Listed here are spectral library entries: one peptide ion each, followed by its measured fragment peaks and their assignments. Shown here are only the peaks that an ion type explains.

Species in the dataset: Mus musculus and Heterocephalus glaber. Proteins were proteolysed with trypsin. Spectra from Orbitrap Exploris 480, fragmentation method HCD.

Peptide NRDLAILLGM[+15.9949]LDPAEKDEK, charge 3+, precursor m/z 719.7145
peak 129.103 I=21 "y(1)-H2O"
peak 258.146 I=17 "y(2)-H2O"
peak 276.156 I=14 "y(2)"
peak 398.736 I=14 "b(7)(2+)"
peak 408.707 I=18 "y(7)(2+)"
peak 483.789 I=15 "b(9)(2+)"
peak 519.276 I=11 "y(4)"
peak 570.302 I=26 "b(5)"
peak 683.382 I=76 "b(6)"
peak 768.467 I=16 "a(7)"
peak 796.470 I=78 "b(7)"
peak 816.408 I=100 "y(7)"
peak 909.551 I=27 "b(8)"
peak 931.449 I=27 "y(8)"
peak 966.568 I=23 "b(9)"
peak 1044.537 I=13 "y(9)"
peak 1184.582 I=17 "y(11)-CH4SO"
peak 1191.569 I=12 "y(10)"
Estimated confidence: confident, 99%

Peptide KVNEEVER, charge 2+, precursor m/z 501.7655
peak 129.114 I=3 "R immonium"
peak 175.119 I=12 "y(1)"
peak 200.177 I=3 "a(2)"
peak 210.159 I=2 "b(2)-H2O"
peak 211.146 I=2 "b(2)-NH3"
peak 228.172 I=4 "b(2)"
peak 244.091 I=3 "internal NE"
peak 304.160 I=2 "y(2)"
peak 325.187 I=3 "b(3)-NH3"
peak 373.138 I=4 "internal NEE"
peak 403.231 I=7 "y(3)"
peak 472.204 I=2 "internal VNEE"
peak 492.760 I=2 "precursor-H2O(2+)"
peak 493.254 I=13 "precursor-NH3(2+)"
peak 532.269 I=11 "y(4)"
peak 600.298 I=2 "b(5)"
peak 643.303 I=4 "y(5)-H2O"
peak 661.314 I=12 "y(5)"
peak 699.379 I=2 "b(6)"
peak 758.331 I=11 "y(6)-NH3"
peak 775.359 I=100 "y(6)"
peak 828.426 I=2 "b(7)"
peak 856.411 I=2 "y(7)-H2O"
peak 874.425 I=59 "y(7)"
Estimated confidence: confident, 99%

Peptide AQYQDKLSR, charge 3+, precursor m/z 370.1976
peak 136.076 I=83 "Y immonium"
peak 175.119 I=26 "y(1)"
peak 200.103 I=27 "b(2)"
peak 262.152 I=43 "y(2)"
peak 292.128 I=13 "internal QY"
peak 364.707 I=29 "y(6)-H2O(2+)"
peak 365.198 I=71 "y(6)-NH3(2+)"
peak 373.713 I=15 "y(6)(2+)"
peak 375.235 I=67 "y(3)"
peak 455.240 I=50 "y(7)(2+)"
peak 503.329 I=57 "y(4)"
peak 510.268 I=22 "y(8)-H2O(2+)"
peak 510.761 I=88 "y(8)-NH3(2+)"
peak 618.358 I=100 "y(5)"
peak 729.393 I=20 "y(6)-NH3"
peak 746.418 I=39 "y(6)"
Estimated confidence: confident, 99%

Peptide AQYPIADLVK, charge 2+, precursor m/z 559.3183
peak 129.103 I=14 "y(1)-H2O"
peak 130.086 I=5 "y(1)-NH3"
peak 136.076 I=24 "Y immonium"
peak 147.113 I=11 "y(1)"
peak 157.134 I=14 "internal IA-CO"
peak 172.109 I=8 "a(2)"
peak 183.076 I=42 "b(2)-NH3"
peak 183.150 I=10 "internal PI-CO"
peak 185.129 I=10 "internal IA"
peak 200.103 I=97 "b(2)"
peak 211.144 I=8 "internal PI"
peak 246.181 I=6 "y(2)"
peak 282.181 I=8 "internal PIA"
peak 300.158 I=8 "internal IAD"
peak 359.266 I=9 "y(3)"
peak 363.169 I=6 "b(3)"
peak 378.236 I=29 "y(7)(2+)"
peak 397.209 I=34 "internal PIAD"
peak 474.294 I=8 "y(4)"
peak 510.294 I=26 "internal PIADL"
peak 514.795 I=5 "y(9)-H2O(2+)"
peak 545.331 I=18 "y(5)"
peak 609.363 I=19 "internal PIADLV"
peak 658.418 I=18 "y(6)"
peak 755.468 I=100 "y(7)"
peak 918.533 I=52 "y(8)"
peak 1029.563 I=6 "y(9)-NH3"
Estimated confidence: confident, 99%

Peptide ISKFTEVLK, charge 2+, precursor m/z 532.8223
peak 120.081 I=21 "F immonium"
peak 129.102 I=78 "y(1)-H2O"
peak 130.086 I=14 "y(1)-NH3"
peak 147.113 I=31 "y(1)"
peak 173.129 I=19 "a(2)"
peak 198.124 I=7 "internal SK-H2O"
peak 201.123 I=10 "b(2)"
peak 216.135 I=33 "internal SK"
peak 231.097 I=5 "internal TE"
peak 260.196 I=16 "y(2)"
peak 330.167 I=11 "internal TEV"
peak 359.267 I=10 "y(3)"
peak 360.157 I=6 "internal FTE-H2O"
peak 378.168 I=10 "internal FTE"
peak 424.251 I=10 "y(7)-NH3(2+)"
peak 432.765 I=27 "y(7)(2+)"
peak 443.250 I=7 "internal TEVL"
peak 458.276 I=4 "b(4)-H2O"
peak 467.276 I=5 "y(8)-H2O(2+)"
peak 476.281 I=55 "b(4)"
peak 477.235 I=12 "internal FTEV"
peak 488.316 I=7 "y(4)"
peak 523.814 I=4 "precursor-H2O(2+)"
peak 577.331 I=5 "b(5)"
peak 589.355 I=34 "y(5)"
peak 688.369 I=6 "b(6)-H2O"
peak 706.375 I=8 "b(6)"
peak 718.417 I=10 "y(6)-H2O"
peak 736.426 I=100 "y(6)"
peak 777.454 I=6 "a(7)"
peak 787.427 I=5 "b(7)-H2O"
peak 805.447 I=22 "b(7)"
peak 864.522 I=30 "y(7)"
peak 933.539 I=4 "y(8)-H2O"
peak 951.553 I=60 "y(8)"
Estimated confidence: confident, 99%

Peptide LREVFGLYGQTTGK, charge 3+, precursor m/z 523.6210
peak 120.081 I=26 "F immonium"
peak 129.103 I=9 "y(1)-H2O"
peak 136.076 I=93 "Y immonium"
peak 147.114 I=5 "y(1)"
peak 186.088 I=6 "internal GQ"
peak 186.125 I=2 "y(2)-H2O"
peak 204.134 I=13 "y(2)"
peak 221.093 I=2 "internal YG"
peak 230.114 I=2 "internal QT"
peak 253.166 I=5 "b(2)-NH3"
peak 287.136 I=2 "internal GQT"
peak 305.182 I=17 "y(3)"
peak 349.152 I=4 "internal YGQ"
peak 369.175 I=2 "y(7)-NH3(2+)"
peak 377.690 I=7 "y(7)(2+)"
peak 382.208 I=4 "b(3)-NH3"
peak 399.233 I=5 "b(3)"
peak 406.230 I=24 "y(4)"
peak 470.306 I=10 "a(4)"
peak 481.273 I=5 "b(4)-NH3"
peak 498.302 I=15 "b(4)"
peak 516.281 I=4 "y(5)-H2O"
peak 517.263 I=8 "y(5)-NH3"
peak 534.289 I=8 "y(5)"
peak 573.298 I=8 "y(6)-H2O"
peak 574.288 I=8 "y(6)-NH3"
peak 591.310 I=82 "y(6)"
peak 617.381 I=4 "a(5)"
peak 645.370 I=9 "b(5)"
peak 674.400 I=15 "a(6)"
peak 702.394 I=100 "b(6)"
peak 736.367 I=6 "y(7)-H2O"
peak 754.374 I=58 "y(7)"
peak 787.486 I=47 "a(7)"
peak 815.479 I=61 "b(7)"
peak 867.466 I=3 "y(8)"
Estimated confidence: confident, 99%